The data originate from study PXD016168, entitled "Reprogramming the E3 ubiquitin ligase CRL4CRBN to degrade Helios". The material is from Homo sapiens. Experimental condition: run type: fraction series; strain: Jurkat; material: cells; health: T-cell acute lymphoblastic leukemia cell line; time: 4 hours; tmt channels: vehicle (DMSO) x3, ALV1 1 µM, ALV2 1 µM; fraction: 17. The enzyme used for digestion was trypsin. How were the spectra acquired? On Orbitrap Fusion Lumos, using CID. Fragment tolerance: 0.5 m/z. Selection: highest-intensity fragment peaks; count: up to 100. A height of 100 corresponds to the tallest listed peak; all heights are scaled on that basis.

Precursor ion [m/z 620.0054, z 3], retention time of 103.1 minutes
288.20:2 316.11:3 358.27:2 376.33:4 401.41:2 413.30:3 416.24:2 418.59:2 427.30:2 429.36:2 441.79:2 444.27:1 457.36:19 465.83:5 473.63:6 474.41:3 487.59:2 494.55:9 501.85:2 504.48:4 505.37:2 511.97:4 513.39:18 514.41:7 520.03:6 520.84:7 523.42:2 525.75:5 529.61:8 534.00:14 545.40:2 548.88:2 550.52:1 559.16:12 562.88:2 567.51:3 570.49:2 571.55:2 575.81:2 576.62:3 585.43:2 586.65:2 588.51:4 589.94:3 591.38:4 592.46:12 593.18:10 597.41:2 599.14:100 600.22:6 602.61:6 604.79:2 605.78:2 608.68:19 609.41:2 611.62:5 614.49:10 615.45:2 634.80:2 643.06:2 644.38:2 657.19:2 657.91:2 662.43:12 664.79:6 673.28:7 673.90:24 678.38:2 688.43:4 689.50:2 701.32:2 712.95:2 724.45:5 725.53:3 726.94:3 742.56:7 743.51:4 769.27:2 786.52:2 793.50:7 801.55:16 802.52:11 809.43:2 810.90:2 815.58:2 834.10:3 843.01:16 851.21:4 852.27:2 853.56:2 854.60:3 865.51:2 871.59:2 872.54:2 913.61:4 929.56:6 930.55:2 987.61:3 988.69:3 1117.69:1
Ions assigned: y4 513.39, y6 742.56, y8++ 529.61, y11++ 657.91, b3 457.36, b6 688.43, b7 801.55, b8 987.61, b8++ 494.55, b9++ 559.16, y6-H2O 724.45, y5 or y10++ 614.49, y4 isotope 514.41, b6 isotope 689.50, y6 isotope 743.51
First choice: (tmt)-VAGSSGIWEQTPQIR - 99%
PTMs: a TMT 6/10/11-plex tag on the N-terminus
Monoisotopic mass: 1856.9948 Da
Precursor mass error: -0.2 ppm
Explained intensity: 23%
Bonds covered: 7 of 14
From protein: Zinc finger protein 40 (HIVEP1, P15822)
Protein positions: 1015-1029
Protein's organism: Homo sapiens
Order not shown by the fragments: V1-G3, S5-G6, Q10-T11, P12-R15